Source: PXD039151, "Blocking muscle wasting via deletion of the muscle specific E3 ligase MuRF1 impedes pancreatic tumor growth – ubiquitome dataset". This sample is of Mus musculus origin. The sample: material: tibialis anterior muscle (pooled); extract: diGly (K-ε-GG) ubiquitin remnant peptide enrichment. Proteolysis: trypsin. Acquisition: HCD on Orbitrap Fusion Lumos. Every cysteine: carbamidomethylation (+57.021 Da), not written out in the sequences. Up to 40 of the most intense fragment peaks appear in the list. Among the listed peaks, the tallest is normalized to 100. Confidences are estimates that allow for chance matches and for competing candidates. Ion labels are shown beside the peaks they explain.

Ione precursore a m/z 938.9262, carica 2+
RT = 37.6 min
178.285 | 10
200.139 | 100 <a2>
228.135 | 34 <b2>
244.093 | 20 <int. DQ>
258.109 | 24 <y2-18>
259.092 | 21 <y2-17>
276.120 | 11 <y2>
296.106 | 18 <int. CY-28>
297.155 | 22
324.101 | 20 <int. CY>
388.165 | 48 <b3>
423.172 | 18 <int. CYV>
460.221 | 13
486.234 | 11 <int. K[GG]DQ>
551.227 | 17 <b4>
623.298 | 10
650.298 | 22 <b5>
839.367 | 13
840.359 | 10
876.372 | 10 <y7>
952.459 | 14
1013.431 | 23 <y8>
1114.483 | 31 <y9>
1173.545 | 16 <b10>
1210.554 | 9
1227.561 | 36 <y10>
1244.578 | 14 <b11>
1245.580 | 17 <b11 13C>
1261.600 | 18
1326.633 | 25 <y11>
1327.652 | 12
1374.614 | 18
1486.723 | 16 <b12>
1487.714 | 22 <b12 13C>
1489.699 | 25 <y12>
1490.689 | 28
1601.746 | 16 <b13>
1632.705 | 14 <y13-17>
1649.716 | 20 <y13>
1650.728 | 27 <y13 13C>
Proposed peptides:
1. NICYVITHGDAK[GG]DQE: high, 99%
PTMs: a diglycine remnant of ubiquitin on K12; Elemental formula: C78H121N23O29S; Precursor error: -2.3 ppm; Intensity explained: 79%; Backbone bonds with an ion: 11 of 14; Measured neutral mass: 1875.838 Da; Stretches of unproven order: N1-I2, G9-D10, Q14-E15